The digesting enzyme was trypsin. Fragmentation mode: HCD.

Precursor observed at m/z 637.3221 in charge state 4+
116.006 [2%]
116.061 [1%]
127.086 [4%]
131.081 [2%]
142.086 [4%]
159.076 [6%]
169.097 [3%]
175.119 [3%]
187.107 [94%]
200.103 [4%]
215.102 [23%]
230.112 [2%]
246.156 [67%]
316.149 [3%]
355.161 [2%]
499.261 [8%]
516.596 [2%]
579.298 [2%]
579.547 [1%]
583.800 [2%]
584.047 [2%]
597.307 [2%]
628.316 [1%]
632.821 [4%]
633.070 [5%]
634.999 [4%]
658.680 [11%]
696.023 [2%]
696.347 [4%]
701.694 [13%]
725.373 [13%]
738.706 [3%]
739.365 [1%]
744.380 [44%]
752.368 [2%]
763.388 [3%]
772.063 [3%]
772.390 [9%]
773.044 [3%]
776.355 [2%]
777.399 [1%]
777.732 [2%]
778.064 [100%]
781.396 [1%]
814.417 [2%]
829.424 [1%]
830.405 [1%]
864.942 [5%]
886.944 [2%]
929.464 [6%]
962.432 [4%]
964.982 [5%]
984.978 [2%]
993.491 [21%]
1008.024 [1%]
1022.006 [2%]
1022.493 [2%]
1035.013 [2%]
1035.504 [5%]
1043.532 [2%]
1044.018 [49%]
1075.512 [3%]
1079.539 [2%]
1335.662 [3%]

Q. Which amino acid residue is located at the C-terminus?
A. Arginine, symbol R.

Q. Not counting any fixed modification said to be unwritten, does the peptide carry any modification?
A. Nope.

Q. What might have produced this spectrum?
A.
1) DVTGAEALLERHQEHRTEIDAR (99%)

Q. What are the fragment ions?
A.
* 131.08 = TG-CO internal
* 159.08 = TG internal
* 175.12 = y(1)
* 187.11 = a(2)
* 215.10 = b(2)
* 230.11 = TGA internal
* 246.16 = y(2)
* 316.15 = b(3)
* 355.16 = b(4)-H2O
* 499.26 = y(8)²⁺
* 516.60 = y(12)³⁺
* 583.80 = y(20)⁴⁺
* 584.05 = y(20)⁴⁺ iso1
* 597.31 = y(14)³⁺
* 632.82 = precursor-H2O⁴⁺
* 633.07 = precursor-NH3⁴⁺
* 635.00 = y(15)³⁺
* 658.68 = y(16)³⁺
* 696.35 = y(11)²⁺
* 701.69 = y(17)³⁺
* 725.37 = y(18)³⁺
* 739.37 = b(8)-H2O
* 744.38 = y(19)³⁺
* 778.06 = y(20)³⁺
* 830.41 = y(13)-NH3²⁺
* 886.94 = y(14)-NH3²⁺
* 1043.53 = y(17)-NH3²⁺